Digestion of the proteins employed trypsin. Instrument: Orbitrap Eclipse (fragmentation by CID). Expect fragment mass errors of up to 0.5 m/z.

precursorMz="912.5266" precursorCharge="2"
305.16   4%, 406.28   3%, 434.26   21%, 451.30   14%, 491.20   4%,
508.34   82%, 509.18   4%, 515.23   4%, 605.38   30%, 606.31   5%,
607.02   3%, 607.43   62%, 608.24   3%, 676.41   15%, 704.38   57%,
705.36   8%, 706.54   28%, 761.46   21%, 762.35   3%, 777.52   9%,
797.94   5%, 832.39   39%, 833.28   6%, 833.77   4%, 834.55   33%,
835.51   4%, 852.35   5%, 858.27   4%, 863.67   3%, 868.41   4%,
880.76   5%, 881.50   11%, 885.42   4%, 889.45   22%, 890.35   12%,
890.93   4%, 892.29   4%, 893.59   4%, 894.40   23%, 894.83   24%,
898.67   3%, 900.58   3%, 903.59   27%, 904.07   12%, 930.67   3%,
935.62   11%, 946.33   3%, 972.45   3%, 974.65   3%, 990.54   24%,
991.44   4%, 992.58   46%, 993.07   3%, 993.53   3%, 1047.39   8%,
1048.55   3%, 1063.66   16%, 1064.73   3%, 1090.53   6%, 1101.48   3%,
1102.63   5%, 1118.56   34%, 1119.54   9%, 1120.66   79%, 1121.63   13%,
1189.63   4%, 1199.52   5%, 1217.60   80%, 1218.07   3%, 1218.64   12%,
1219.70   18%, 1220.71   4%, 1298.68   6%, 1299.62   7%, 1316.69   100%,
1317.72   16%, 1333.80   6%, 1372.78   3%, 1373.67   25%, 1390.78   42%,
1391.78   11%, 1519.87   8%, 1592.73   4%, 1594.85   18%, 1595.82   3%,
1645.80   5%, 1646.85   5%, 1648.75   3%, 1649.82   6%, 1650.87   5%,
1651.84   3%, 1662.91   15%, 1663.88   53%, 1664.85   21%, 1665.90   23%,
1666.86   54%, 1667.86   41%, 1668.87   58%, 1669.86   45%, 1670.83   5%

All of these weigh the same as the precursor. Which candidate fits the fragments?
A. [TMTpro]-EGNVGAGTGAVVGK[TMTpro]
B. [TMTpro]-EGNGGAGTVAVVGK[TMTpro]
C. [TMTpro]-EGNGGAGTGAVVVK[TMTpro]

Answer: A

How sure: firm, 99%
Peak annotations:
y1: 451.30
y2: 508.34
y3: 607.43
y4: 706.54
y5: 777.52
y6: 834.55
y7: 935.62
y8: 992.58
y9: 1063.66
y10: 1120.66
y11: 1219.70
y12: 1333.80
y13: 1390.78
b1: 434.26
b2: 491.20
b3: 605.38
b4: 704.38
b5: 761.46
b6: 832.39
b7: 889.45
b8: 990.54
b9: 1047.39
b10: 1118.56
b11: 1217.60
b12: 1316.69
b13: 1373.67
y8-H2O: 974.65
y10-H2O: 1102.63
y13-H2O: 1372.78
b8-H2O: 972.45
b10-NH3: 1101.48
b12-H2O: 1298.68
b12-NH3: 1299.62
a1: 406.28
a4: 676.41
a10: 1090.53
a11: 1189.63
prec-H2O++: 903.59
y2 isotope: 509.18
b3 isotope: 606.31
y3 isotope: 608.24
b4 isotope: 705.36
b5 isotope: 762.35
b6 isotope: 833.28
y6 isotope: 835.51
b7 isotope: 890.35
b8 isotope: 991.44
b9 isotope: 1048.55
y9 isotope: 1064.73
b10 isotope: 1119.54
y10 isotope: 1121.63
y11 isotope: 1220.71
b12 isotope: 1317.72
y13 isotope: 1391.78